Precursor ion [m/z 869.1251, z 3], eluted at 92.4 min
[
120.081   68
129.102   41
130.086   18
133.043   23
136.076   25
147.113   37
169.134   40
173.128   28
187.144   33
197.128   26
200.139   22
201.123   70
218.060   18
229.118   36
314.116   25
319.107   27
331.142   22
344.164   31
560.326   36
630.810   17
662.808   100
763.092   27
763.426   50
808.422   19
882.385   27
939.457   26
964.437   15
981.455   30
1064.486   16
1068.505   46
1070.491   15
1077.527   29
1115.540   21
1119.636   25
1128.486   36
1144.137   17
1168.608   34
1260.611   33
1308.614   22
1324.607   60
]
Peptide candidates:
1. C(+57.02)GTPPALIN(+0.98)GYILDPKDIYLVGSK (40%)
Neutral mass: 2604.353 Da
Assigned peaks: y1 (147.113), y10 (1119.636), y10^2+ (560.326), y21^2+ (1144.137), y21^3+ (763.092), b2 (218.060), b3 (319.107), y1-H2O (129.102), y1-NH3 (130.086), b11-NH3 (1128.486), a1 (133.043), imm Y (136.076), y21^3+ iso1 (763.426)

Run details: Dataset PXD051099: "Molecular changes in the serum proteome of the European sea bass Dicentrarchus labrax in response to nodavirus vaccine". The sample was sourced from Dicentrarchus labrax. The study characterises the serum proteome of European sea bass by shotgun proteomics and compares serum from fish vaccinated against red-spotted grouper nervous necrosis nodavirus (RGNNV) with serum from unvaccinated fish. Protease used: trypsin. The mass spectrometer used for acquisition was Orbitrap Exploris 480.